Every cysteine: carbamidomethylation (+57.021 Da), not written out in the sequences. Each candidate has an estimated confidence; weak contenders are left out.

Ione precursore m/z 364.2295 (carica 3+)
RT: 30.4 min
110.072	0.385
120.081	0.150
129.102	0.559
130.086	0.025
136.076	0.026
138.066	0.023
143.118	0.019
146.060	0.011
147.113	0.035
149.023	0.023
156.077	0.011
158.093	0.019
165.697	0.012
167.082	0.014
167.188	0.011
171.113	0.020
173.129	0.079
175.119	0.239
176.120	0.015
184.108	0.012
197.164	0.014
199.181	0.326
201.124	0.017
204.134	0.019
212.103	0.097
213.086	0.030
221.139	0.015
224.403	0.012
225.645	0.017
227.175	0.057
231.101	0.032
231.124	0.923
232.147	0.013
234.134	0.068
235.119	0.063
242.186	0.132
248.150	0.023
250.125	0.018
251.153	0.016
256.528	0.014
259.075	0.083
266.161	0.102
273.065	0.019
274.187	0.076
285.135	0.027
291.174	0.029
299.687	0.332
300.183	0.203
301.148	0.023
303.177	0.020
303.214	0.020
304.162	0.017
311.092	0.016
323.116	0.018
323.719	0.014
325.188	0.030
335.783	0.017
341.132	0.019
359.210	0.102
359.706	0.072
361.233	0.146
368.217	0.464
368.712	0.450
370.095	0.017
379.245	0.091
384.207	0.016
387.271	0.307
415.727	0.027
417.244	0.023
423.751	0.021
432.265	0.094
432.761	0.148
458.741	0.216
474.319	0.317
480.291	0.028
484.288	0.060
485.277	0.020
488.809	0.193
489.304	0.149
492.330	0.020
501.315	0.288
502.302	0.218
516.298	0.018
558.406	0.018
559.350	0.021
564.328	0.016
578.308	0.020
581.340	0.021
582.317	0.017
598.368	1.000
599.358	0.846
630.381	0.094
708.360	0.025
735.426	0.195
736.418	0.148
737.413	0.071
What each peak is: imm. H 110.072, y1-NH3 158.093, y1 175.119, y1 isotope 176.120, a2 199.181, b2 227.175, y2 274.187, y5++ 300.183, y6++ 368.712, y3 387.271, y7++ 432.761, b4-H2O 474.319, y4-H2O 484.288, y4-NH3 485.277, y8++ 489.304, b4 492.330, y4 502.302, y5-NH3 582.317, y5 599.358, y6 736.418
Leading candidate: LLKHPN(deam)IVR
Conf.: 99%
Alternative assignments: n/a
Modified residues: deamidation on N6
Monoisotopic mass: 1089.6659 Da
Precursor error: +0.7 ppm
Matched intensity: 38%
Bonds covered: 8 of 8
Precursor neutral mass: 1089.667 Da

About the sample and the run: Sample origin: Homo sapiens. Protein cleavage by trypsin. Fragmentation was done with HCD.